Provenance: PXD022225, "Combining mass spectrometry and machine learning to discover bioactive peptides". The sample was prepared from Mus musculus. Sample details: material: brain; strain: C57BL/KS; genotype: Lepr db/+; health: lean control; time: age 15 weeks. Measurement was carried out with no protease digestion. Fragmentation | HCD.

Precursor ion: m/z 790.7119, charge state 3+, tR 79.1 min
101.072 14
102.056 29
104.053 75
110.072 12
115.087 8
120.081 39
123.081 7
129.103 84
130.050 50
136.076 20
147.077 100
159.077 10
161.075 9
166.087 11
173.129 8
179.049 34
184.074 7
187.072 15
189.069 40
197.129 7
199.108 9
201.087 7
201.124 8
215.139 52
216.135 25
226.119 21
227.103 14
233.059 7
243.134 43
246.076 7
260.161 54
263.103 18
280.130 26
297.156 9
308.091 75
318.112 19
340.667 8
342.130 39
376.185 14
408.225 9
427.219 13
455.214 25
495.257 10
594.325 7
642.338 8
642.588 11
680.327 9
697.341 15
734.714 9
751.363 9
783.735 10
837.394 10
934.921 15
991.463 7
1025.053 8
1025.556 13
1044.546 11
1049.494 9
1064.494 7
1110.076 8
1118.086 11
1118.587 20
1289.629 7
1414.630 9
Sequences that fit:
#1 LEPEDLPQAAEQDEM(ox)RLELQ | 0.90
Modified residues: oxidation on M15; Bond coverage: 7 of 19; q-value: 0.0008; From protein: Somatostatin (Sst, P60041); Residues: 68-87; Organism: Mus musculus
Fragment assignments: {"y1": 147.077, "y2": 260.161, "y8": 1049.494, "y14++": 837.394, "y18++": 1064.494, "b2": 243.134, "b6": 697.341, "b16++": 934.921, "b17++": 991.463, "y1-NH3": 130.050, "a2": 215.139, "PQA internal": 297.156, "PED internal": 342.130, "PEDL internal": 455.214, "PEDLPQ internal": 680.327, "imm. Q": 101.072, "imm. E": 102.056, "imm. M": 104.053}